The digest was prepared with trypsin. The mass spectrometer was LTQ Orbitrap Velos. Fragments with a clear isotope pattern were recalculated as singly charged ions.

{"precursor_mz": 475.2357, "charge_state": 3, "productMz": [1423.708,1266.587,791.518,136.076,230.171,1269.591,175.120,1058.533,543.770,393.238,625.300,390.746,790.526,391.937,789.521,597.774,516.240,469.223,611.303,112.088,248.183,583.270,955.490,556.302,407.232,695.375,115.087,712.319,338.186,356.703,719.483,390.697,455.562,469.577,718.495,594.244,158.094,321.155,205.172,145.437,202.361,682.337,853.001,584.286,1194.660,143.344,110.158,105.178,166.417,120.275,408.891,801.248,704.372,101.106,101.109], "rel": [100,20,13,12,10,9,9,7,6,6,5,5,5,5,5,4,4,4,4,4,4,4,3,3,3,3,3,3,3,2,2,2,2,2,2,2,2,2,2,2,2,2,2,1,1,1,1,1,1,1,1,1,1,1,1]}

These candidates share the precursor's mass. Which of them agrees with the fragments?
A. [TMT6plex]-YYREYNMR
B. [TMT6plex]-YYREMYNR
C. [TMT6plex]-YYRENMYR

C

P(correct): 99%
Annotation: Imm-R-NH3 = 112.088, Imm-Y = 136.076, y1-NH3 = 158.094, y1 = 175.120, tag ion = 230.171, y2-NH3 = 321.155, y2 = 338.186, b3²⁺ = 356.703, b1 = 393.238, y3 = 469.223, y7²⁺ = 516.240, b6²⁺ = 543.770, b2 = 556.302, y4 = 583.270, b7²⁺ = 625.300, b3-NH3 = 695.375, y5 = 712.319, b5 = 955.490, parent = 1423.708